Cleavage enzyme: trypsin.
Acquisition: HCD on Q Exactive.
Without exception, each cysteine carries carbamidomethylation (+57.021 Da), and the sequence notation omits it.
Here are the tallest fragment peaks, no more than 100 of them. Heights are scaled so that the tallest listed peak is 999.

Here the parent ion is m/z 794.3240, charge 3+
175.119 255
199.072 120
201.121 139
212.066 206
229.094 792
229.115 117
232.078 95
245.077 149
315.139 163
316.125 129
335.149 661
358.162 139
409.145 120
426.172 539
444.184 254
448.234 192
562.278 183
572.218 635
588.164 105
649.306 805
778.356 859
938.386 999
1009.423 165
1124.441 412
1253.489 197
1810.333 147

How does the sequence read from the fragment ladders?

For precursor m/z 794.3240 and charge 3+: neutral mass 2379.950 Da.

In the y series, reading runs from the C-terminus and begins at water plus a proton (19.018):
y1 175.119: +156.101 = R
y2 335.149: +160.030 = C(+57.02)
y3 448.234: +113.085 = L/I
y4 562.278: +114.044 = N
y5 649.306: +87.028 = S
y6 778.356: +129.050 = E
y7 938.386: +160.030 = C(+57.02)
y8 1009.423: +71.037 = A
y9 1124.441: +115.018 = D
y10 1253.489: +129.048 = E
From the last y ion up to MH+: 1127.47 = a stretch of undetermined residues

Beginning at a proton (1.007), read the b ions from the N-terminus:
b2 229.094: +228.087 = a mass that would fit M + P, or N + N
b3 316.125: +87.031 = S
b4 444.184: +128.059 = Q

Between the cleavages of b 444.184 and y 1253.489, by the precursor mass: 684.29 = a stretch of undetermined residues

Putting the steps together: [228.087]SQ[684.29]EDACESNLCR. This is not a full sequence. L is written for L/I.

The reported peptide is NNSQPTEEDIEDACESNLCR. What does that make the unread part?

228.087: NN, 228.086 by calculation
684.29: PTEEDI, 684.297 by calculation
The whole peptide comes to 2379.954 Da, against 2379.950 measured.

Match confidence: near certain
Fragment ions: 938.39 -> y7; 778.36 -> y6; 649.31 -> y5; 229.09 -> b2; 335.15 -> y2; 572.22 -> int PTEED; 426.17 -> b4-H2O; 1124.44 -> y9; 175.12 -> y1; 444.18 -> b4; 212.07 -> b2-NH3; 1253.49 -> y10; 448.23 -> y3; 562.28 -> y4; 1009.42 -> y8; 245.08 -> int ED; 358.16 -> int EDI; 316.13 -> b3